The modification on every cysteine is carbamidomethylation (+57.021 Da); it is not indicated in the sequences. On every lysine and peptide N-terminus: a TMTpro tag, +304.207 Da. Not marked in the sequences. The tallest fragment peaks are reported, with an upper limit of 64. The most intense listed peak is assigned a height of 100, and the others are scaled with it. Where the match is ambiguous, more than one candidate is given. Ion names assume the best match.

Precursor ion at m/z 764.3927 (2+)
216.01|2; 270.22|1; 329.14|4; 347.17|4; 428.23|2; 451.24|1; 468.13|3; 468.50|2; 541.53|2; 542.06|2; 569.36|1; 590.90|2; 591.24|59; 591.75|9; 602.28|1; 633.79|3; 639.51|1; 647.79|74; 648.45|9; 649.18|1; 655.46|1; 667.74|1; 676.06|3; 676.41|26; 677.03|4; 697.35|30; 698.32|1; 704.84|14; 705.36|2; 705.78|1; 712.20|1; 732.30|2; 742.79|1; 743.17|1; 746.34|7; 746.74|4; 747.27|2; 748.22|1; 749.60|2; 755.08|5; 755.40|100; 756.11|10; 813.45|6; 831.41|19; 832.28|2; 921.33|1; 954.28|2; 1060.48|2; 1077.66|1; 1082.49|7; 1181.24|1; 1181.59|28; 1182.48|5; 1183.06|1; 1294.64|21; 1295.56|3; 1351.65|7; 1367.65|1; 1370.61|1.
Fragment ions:
| m/z | ion |
|---|---|
| 755.40 | precursor-H2O^2 |
| 697.35 | b3 |
| 1181.59 | b7 |
| 1294.64 | b8 |
| 831.41 | y8 |
| 756.11 | precursor-NH3^2 |
| 1082.49 | b6 |
| 1351.65 | b9 |
| 813.45 | y8-H2O |
| 1182.48 | b7 13C |
| 347.17 | y4 |
| 329.14 | y4-H2O |
| 1295.56 | b8 13C |
| 468.13 | b1 |
| 832.28 | y8 13C |
| 698.32 | b3 13C |
Top candidate: YTQPCQVIGGT (confident, 99%)
Molecular formula: C60[13C]7H107N15[15N]2O21S
Theoretical neutral mass: 1526.7724 Da
Backbone bonds with an ion: 6 of 10
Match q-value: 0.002
Protein's organism: Streptomyces formicae
Precursor neutral mass: 1526.771 Da
Peptide ends: one end was not made by the enzyme
Residues the ladder does not order: T2-Q3, P4-Q6, G10-T11

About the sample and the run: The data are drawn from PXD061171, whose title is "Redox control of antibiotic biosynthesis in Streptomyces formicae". Organism: Streptomyces formicae. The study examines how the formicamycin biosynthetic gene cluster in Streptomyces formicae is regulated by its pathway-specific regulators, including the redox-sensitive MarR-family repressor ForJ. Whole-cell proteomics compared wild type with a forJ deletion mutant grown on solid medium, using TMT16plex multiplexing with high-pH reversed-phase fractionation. Sample conditions: material: whole-cell biomass; medium: SFM agar; time: 5 days growth. Enzyme used for proteolysis: trypsin. Spectra from Orbitrap Eclipse, fragmentation method CID. Fragment m/z values are accurate only to about 0.5.